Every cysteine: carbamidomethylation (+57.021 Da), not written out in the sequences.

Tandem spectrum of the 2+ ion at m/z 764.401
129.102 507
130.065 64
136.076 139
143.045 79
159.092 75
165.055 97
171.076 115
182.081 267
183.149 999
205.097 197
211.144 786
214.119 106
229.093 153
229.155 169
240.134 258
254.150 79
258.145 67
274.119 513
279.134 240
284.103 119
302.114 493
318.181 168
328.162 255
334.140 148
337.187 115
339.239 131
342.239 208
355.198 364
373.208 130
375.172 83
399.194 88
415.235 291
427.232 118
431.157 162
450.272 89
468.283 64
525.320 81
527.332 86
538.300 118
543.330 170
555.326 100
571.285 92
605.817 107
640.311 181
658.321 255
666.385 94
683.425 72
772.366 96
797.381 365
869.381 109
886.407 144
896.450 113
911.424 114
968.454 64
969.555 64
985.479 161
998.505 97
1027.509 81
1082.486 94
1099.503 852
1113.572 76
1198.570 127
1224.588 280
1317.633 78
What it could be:
1. DWEKVNNVKPIW, almost certain
PTMs: none; Chemical formula: C72H106N18O19; Matched intensity: 33%; Measured neutral mass: 1526.787 Da; Stretches of unproven order: D1-W2
Annotated peaks: 159.092 is immonium W; 205.097 is y1; 274.119 is a2; 284.103 is b2-H2O; 302.114 is b2; 318.181 is y2; 328.162 is int VNN; 339.239 is int KPI; 415.235 is y3; 427.232 is y7-NH3^2; 431.157 is b3; 525.320 is y4-H2O; 543.330 is y4; 605.817 is b10^2; 640.311 is b5-H2O; 658.321 is b5; 772.366 is b6; 869.381 is b7-NH3; 886.407 is b7; 968.454 is b8-NH3; 969.555 is y8; 985.479 is b8; 1113.572 is b9

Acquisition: Material from Caenorhabditis elegans was analysed. Experimental condition: strain: syp-4::ha(ie29); gfp::cosa-1(meIs8); genotype: HA-tagged SYP-4, GFP-tagged COSA-1; material: meiotic nuclei from germline; time: young adult (48 hours after L1); medium: peptone-enriched nematode growth medium with E. coli OP50; treatment: bait: anti-HA antibody (SYP-4::HA); extract: anti-HA immunoprecipitation, in-gel digestion. The sample was digested using chymotrypsin.